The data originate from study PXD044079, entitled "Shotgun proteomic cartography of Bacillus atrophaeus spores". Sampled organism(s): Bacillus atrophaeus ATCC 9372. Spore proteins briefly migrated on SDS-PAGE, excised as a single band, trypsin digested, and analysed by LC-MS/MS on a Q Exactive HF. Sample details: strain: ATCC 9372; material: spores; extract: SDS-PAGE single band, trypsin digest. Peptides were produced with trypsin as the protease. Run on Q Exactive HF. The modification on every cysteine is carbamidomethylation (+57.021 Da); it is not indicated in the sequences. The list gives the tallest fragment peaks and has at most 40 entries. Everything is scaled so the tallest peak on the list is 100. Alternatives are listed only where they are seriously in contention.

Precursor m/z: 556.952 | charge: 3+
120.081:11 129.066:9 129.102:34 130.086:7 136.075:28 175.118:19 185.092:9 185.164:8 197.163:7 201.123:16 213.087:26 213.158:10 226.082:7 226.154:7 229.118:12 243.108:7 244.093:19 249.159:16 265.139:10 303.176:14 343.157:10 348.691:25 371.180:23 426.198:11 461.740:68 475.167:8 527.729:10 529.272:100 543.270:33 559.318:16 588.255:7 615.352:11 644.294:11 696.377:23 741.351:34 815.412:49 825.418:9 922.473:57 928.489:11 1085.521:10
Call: GANEVLYPEHAEALR [high, 99%]
Mods: none
Chemical formula: C73H113N21O24
Calculated monoisotopic mass: 1667.8267 Da
Bonds covered: 8 of 14
From protein: pyridoxal kinase (BATR1942_16900, A0ABM5M2L7)
Residues: 114-128
Organism: Bacillus atrophaeus
Measured neutral mass: 1667.834 Da
Interpreted peaks: b2 (129.066), Imm-Y (136.075), y1 (175.118), b3-NH3 (226.082), b3 (243.108), internal-NEV (343.157), y6++ (348.691), y8++ (461.740), y9++ (543.270), y5 (559.318), y6 (696.377), y7 (825.418), y8 (922.473)
Probable co-eluting peptide: KVLTEEDLPDPEQR, charge 3, m/z 556.95; its peaks: y2 (303.176), y4 (529.272), y5 (644.294), y6 (741.351), b7 (815.412), b8 (928.489)